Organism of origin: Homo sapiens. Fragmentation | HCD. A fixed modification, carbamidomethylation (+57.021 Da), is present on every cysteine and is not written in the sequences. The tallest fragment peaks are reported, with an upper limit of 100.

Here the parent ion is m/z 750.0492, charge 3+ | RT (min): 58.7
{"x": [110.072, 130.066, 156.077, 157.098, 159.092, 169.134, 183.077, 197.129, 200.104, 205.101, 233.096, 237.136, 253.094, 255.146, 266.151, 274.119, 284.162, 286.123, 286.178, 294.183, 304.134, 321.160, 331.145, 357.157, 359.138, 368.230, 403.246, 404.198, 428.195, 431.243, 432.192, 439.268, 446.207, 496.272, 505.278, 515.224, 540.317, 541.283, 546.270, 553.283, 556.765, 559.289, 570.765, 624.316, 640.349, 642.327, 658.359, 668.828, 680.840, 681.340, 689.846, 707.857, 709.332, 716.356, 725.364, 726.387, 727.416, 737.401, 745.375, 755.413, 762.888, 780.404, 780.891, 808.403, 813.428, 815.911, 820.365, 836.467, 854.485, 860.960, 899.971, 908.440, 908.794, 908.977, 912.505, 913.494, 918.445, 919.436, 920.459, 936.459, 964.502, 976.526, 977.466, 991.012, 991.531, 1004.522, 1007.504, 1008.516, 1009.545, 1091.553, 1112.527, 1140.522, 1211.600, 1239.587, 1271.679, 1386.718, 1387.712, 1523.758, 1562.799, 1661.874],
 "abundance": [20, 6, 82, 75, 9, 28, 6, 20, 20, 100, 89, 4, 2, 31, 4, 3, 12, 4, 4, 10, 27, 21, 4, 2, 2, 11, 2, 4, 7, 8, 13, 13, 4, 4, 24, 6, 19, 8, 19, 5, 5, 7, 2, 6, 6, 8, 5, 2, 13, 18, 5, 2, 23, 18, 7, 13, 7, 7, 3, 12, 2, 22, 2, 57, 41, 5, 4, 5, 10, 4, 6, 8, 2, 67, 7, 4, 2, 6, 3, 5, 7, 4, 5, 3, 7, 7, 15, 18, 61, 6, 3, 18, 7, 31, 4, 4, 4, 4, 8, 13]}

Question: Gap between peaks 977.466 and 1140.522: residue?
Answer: The gap amounts to 163.056; the matching residue is tyrosine (Y) at residue mass 163.063.

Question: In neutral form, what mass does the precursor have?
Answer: Evaluating 3 × (m/z − 1.00728) gives 2247.126 Da.

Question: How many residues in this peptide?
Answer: The peptide is 20 residues long.

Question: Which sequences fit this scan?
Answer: TMAQPPVHDYVPVSWTALVH (99%)

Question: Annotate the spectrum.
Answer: 110.072 imm(H); 156.077 y1+; 159.092 imm(W); 169.134 internal PV-CO; 197.129 internal PV; 200.104 internal AQ; 205.101 a2+; 233.096 b2+; 237.136 y2-H2O+; 253.094 internal HD; 255.146 y2+; 266.151 internal PVS-H2O; 274.119 internal SW; 284.162 internal PVS; 286.123 b3-H2O+; 286.178 internal TAL; 294.183 internal PPV; 304.134 b3+; 331.145 internal MAQ; 368.230 y3+; 404.198 a4+; 428.195 internal MAQP; 431.243 internal PPVH; 432.192 b4+; 439.268 y4+; 446.207 internal SWTA; 496.272 y9-H2O++; 505.278 y9++; 515.224 internal VHDY; 540.317 y5+; 546.270 internal PPVHD; 570.765 b10++; 642.327 internal PVSWTA; 668.828 b12++; 709.332 internal PPVHDY; 725.364 b7+; 726.387 y6+; 813.428 y7+; 899.971 y16-H2O++; 908.977 y16++; 912.505 y8+; 964.502 y17-NH3++; 977.466 b9+; 991.531 y9-H2O+; 1008.516 y18++; 1009.545 y9+; 1112.527 a10+; 1140.522 b10+; 1211.600 a11+; 1239.587 b11+; 1271.679 y11+; 1386.718 y12+; 1387.712 y12+ M+1; 1523.758 y13+

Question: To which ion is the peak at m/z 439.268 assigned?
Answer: m/z 439.268: y4+, the last 4 residues (ALVH), charge 1+.

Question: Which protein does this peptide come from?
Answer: Rhophilin-1 (RHPN1, Q8TCX5), residues 326 to 345.

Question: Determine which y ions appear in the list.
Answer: y1, y2, y3, y4, y5, y6, y7, y8, y9, y11, y12, y13, y16 and y18.

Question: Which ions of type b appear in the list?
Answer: b2, b3, b4, b7, b9, b10, b11 and b12.